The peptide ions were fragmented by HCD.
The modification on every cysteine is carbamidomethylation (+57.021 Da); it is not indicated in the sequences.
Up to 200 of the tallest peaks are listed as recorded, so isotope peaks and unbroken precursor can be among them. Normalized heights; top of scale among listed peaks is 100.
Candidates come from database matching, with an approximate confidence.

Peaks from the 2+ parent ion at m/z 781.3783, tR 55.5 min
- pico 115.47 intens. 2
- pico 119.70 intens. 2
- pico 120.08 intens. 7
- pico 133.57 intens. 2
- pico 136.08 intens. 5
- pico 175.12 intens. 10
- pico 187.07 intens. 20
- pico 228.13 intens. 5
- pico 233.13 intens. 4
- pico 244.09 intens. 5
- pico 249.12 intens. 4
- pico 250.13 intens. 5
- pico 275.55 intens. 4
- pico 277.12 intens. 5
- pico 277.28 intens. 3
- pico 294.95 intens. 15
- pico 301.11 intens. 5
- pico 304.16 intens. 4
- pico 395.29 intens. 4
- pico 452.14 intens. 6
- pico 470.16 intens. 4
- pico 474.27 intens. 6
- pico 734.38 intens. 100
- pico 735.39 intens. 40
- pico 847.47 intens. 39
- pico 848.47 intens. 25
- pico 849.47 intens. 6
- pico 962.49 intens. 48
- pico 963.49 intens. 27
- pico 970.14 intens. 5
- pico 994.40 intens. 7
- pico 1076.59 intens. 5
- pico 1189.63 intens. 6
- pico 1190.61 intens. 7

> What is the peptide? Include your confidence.
1. GEGENLDLPYGLER | 99%

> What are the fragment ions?
136.08 Y immonium, 175.12 y1, 187.07 b2, 228.13 internal NL, 244.09 b3, 301.11 internal GEN, 304.16 y2, 470.16 b5-NH3, 474.27 y4, 734.38 y6, 735.39 y6 M+1, 847.47 y7, 848.47 y7 M+1, 849.47 y7 M+2, 962.49 y8, 963.49 y8 M+1, 1189.63 y10

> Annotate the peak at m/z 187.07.
The peak at m/z 187.07 is b2: the first 2 residues (GE), charge 1+.

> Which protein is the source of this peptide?
Peptidyl-prolyl cis-trans isomerase FKBP4 (FKBP4, Q02790), residues 193 to 206.

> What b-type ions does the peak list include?
b2 and b3.